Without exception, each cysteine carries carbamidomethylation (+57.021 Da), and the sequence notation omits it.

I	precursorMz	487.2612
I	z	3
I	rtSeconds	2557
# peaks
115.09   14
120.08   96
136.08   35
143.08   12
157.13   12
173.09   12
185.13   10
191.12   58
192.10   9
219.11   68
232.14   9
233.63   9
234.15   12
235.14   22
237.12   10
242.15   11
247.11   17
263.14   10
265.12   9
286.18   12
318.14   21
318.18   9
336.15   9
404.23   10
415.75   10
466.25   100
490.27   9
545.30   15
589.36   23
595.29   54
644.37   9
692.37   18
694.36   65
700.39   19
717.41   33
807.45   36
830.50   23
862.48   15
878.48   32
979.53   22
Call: FAVYTALVEPHGR (0.99)
PTMs: none
Monoisotopic mass: 1458.7619 Da
Bond coverage: 9 of 12
Protein's organism: Homo sapiens
Measured neutral mass: 1458.762 Da
Order taken from the database: F1-A2, P10-H11, G12-R13
Interpreted peaks:
120.08 F immonium
136.08 Y immonium
157.13 AL-CO internal
173.09 TA internal
185.13 AL internal
191.12 a2
219.11 b2
232.14 y2
233.63 y4²⁺
235.14 VY-CO internal
237.12 YT-CO internal
247.11 YT-H2O internal
263.14 VY internal
265.12 YT internal
286.18 TAL internal
318.14 YTA-H2O internal
318.18 b3
336.15 YTA internal
404.23 y7²⁺
466.25 y4
490.27 y9²⁺
595.29 y5
694.36 y6
807.45 y7
878.48 y8
979.53 y9

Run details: Sample: Homo sapiens. Fragmentation = HCD.